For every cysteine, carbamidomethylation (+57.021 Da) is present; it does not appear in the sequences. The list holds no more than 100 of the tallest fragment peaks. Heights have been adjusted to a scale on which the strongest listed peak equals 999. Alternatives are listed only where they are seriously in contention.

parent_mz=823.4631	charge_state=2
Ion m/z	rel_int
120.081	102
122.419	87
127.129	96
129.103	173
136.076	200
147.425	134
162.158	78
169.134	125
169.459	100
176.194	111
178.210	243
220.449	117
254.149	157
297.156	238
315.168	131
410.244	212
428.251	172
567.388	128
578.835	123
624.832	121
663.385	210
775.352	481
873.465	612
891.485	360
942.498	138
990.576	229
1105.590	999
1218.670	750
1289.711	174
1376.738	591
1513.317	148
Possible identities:
#1 GVISAIDVDIFANAIK	85%
#2 GVLSAIDVDIFANAIK	5%
The sequence fits with Ile and with Leu.
PTMs: none | Share of listed intensity explained: 53% | Backbone bonds with an ion: 7 of 15 | Neutral mass: 1644.912 Da | Stretches of unproven order: G1-I3, D9-I10, F11-K16
Peaks accounted for for the first candidate:
120.081  imm(F)
129.103  a2
410.244  b5-H2O
428.251  b5
663.385  y6
891.485  y8
990.576  y9
1105.590  y10
1218.670  y11
1289.711  y12
1376.738  y13

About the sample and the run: Species in the dataset: Spodoptera frugiperda and Trichoplusia ni. The sample: strain: High Five; material: cells; extract: tryptic peptides, high pH reversed-phase prefractionated; method: MaxQuant Andromeda peak list, HCD FTMS. Digestion of the proteins employed trypsin. Fragment m/z values are singly charged equivalents where a charge could be assigned, and as recorded otherwise.